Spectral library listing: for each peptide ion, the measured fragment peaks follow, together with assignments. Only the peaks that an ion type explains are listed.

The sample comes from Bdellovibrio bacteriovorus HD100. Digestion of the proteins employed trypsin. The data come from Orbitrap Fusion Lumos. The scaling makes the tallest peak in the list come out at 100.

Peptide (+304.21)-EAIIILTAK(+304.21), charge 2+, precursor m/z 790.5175
731.4613:100.0(b4+) 618.3773:97.7(b3+) 844.5452:78.8(b5+) 505.2933:66.6(b2+)
736.4877:57.5(y4+) 623.4044:56.9(y3+) 434.2566:51.8(b1+) 957.6293:45.6(b6+)
849.5714:44.9(y5+) 451.3195:42.0(y1+) 962.6555:36.1(y6+) 522.3566:32.8(y2+)
590.3815:15.3(a3+) 1058.6786:13.5(b7+) 305.2138:12.7(whole tag) 1146.7770:12.0(y8+)
1075.7365:11.9(y7+) 1111.7030:11.8(b8-H2O+) 1040.6659:10.5(b7-H2O+) 781.5128:10.5(precursor-H2O++)
703.4668:7.2(a4+) 406.2608:6.3(a1+) 477.3000:6.0(a2+) 411.2961:4.0(int(AIII))
816.5505:3.7(a5+) 605.3943:2.9(y3-H2O+) 1129.7223:2.7(b8+) 831.5660:2.6(y5-H2O+)
298.2124:2.5(int(AII))
Confidence: confident, 99%

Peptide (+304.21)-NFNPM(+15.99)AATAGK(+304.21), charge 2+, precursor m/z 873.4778
841.4765:100.0(precursor-CH4SO++) 680.3678:48.3(b3+) 1002.5923:34.7(y8-CH4SO+) 419.2570:23.0(b1+)
508.3416:22.6(y2+) 1066.5864:15.9(y8+) 305.2134:13.7(whole tag) 680.4272:13.6(y4+)
538.3302:13.0(a2+) 579.3760:12.4(y3+) 566.3253:12.1(b2+) 451.3214:11.5(y1+)
751.4646:10.8(y5+) 652.3705:10.7(a3+) 931.4945:10.7(b6-CH4SO+) 822.5065:10.7(y6+)
1103.5791:9.2(b8-CH4SO+) 1116.6349:8.0(y9-CH4SO+) 391.2609:6.2(a1+)
Confidence: confident, 99%

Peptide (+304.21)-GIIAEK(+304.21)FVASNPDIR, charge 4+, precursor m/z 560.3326
610.8934:100.0(b6++) 475.3170:56.3(b2+) 772.3875:46.6(y7+) 288.2025:44.7(y2+)
588.4038:43.8(b3+) 120.0802:42.4(immonium F) 684.4285:34.6(b7++) 305.2135:32.7(whole tag)
659.4391:27.8(b4+) 701.3564:17.0(y6+) 500.2834:14.6(y4+) 362.2363:12.5(b1+)
633.3893:11.5(int(AEK(+304.21))) 871.4609:9.8(y8+) 175.1183:9.6(y1+) 725.9131:9.1(y10++)
447.3231:9.0(a2+) 1018.5309:7.6(y9+)
Confidence: confident, 99%

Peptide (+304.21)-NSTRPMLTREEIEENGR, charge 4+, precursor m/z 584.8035
787.3839:100.0(y13++) 382.2225:39.5(b4++) 604.2680:38.5(y5+) 346.1827:37.0(y3+)
801.9134:32.8(b11-NH3++) 475.2246:31.0(y4+) 580.5504:26.8(precursor-NH3++++) 540.6196:26.4(b11+++)
552.8094:21.4(b7++) 950.9604:20.0(y16-NH3++) 975.4348:19.2(y8+) 419.2556:18.2(b1+)
496.2674:18.0(b6++) 621.6612:16.2(b13+++ isotope) 506.2873:15.9(b2+) 664.3445:15.2(b14+++)
846.3934:13.8(y7+) 857.4160:13.7(y14-NH3++ isotope) 603.3326:13.6(b8++) 616.7953:12.9(y10++)
454.5908:12.1(b9+++) 672.8707:11.8(b9-NH3++) 621.3295:11.7(b13+++) 856.9216:10.9(y14-NH3++)
907.4429:10.8(y15-NH3++) 488.2747:10.7(b2-H2O+) 329.1562:8.0(y3-NH3+) 915.9540:6.3(y15++)
229.0999:5.0(int(PM))
Confidence: confident, 99%